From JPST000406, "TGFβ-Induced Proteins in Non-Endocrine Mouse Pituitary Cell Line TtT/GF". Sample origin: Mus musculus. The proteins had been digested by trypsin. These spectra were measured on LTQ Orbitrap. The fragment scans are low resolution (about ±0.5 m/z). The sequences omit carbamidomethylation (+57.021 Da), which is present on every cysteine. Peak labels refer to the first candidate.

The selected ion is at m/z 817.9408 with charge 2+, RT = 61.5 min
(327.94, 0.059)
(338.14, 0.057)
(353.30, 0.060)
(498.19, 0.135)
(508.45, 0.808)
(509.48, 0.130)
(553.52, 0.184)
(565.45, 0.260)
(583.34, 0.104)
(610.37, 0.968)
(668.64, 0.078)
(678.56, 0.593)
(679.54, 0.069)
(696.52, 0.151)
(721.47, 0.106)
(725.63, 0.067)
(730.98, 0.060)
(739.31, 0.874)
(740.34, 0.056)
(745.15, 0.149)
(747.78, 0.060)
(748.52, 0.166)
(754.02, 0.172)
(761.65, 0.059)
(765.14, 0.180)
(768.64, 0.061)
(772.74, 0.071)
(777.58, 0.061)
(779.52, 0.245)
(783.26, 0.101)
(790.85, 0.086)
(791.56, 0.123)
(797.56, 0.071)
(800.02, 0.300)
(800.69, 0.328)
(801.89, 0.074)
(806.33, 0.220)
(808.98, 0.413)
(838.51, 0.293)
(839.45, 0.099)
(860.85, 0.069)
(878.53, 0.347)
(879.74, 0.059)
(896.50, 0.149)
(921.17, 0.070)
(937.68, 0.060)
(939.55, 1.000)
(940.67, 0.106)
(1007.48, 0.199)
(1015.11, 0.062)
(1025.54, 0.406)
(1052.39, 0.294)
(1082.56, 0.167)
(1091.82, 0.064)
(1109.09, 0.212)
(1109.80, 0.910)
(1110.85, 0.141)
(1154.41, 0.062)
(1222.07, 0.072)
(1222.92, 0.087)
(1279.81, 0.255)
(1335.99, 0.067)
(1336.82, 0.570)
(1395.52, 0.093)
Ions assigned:
* 338.14 = b5-H2O
* 508.45 = b7-H2O
* 509.48 = b7-H2O M+1
* 553.52 = y5
* 565.45 = b8-H2O
* 583.34 = b8
* 610.37 = y6
* 678.56 = b9-H2O
* 679.54 = b9-H2O M+1
* 696.52 = b9
* 721.47 = y7-H2O
* 725.63 = y15++
* 739.31 = y7
* 740.34 = y7 M+1
* 745.15 = y16-H2O++
* 754.02 = y16++
* 779.52 = b10-H2O
* 797.56 = b10
* 808.98 = parent-H2O++
* 838.51 = y8
* 839.45 = y8 M+1
* 878.53 = b11-H2O
* 896.50 = b11
* 939.55 = y9
* 940.67 = y9 M+1
* 1007.48 = b12-H2O
* 1025.54 = b12
* 1052.39 = y10
* 1082.56 = b13
* 1091.82 = y11-H2O
* 1109.80 = y11
* 1110.85 = y11 M+1
* 1222.92 = y12
* 1279.81 = y13
* 1336.82 = y14
Peptide matches:
#1 GAGIGGLGITVEGPSESK(+6.02) [99%]
Formula: C63[13C]6H117N19O26 | Theoretical neutral mass: 1633.8618 Da | From protein: Filamin-B (Flnb, Q80X90) | Protein's organism: Mus musculus | Neutral mass: 1633.867 Da | Order not shown by the fragments: G1-A2, P14-K18